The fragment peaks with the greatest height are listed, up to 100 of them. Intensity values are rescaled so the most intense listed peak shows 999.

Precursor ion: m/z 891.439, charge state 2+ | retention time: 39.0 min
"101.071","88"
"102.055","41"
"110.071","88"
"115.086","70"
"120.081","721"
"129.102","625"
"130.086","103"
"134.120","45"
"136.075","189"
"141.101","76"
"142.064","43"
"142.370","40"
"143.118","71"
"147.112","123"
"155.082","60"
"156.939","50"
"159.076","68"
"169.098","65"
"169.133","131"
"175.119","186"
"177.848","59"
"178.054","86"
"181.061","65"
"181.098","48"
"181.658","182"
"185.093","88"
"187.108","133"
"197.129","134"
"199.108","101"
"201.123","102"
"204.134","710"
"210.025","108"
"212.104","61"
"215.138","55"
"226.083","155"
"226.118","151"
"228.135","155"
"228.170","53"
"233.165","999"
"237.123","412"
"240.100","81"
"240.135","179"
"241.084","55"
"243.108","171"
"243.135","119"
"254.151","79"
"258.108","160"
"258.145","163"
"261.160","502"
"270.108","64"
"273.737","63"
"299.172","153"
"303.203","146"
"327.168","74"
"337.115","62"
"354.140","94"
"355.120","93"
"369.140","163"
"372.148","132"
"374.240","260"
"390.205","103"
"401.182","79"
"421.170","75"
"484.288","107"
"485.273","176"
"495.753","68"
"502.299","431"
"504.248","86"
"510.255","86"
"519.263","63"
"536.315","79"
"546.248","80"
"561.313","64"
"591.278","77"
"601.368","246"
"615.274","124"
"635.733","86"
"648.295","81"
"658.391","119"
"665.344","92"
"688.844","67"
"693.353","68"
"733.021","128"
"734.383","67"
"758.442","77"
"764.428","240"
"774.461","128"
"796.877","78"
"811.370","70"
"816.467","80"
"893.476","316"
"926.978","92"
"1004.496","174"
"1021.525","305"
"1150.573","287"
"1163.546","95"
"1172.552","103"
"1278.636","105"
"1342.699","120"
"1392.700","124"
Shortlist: unknown
Measured neutral mass: 1780.863 Da

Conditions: The sample under study is from Mus musculus. Experimental condition: material: keratinocytes; genotype: Cre-inducible TurboID-MAP3K1 transgenic. The enzyme used for digestion was trypsin. The instrument in this experiment was Orbitrap Eclipse; ions were fragmented by HCD.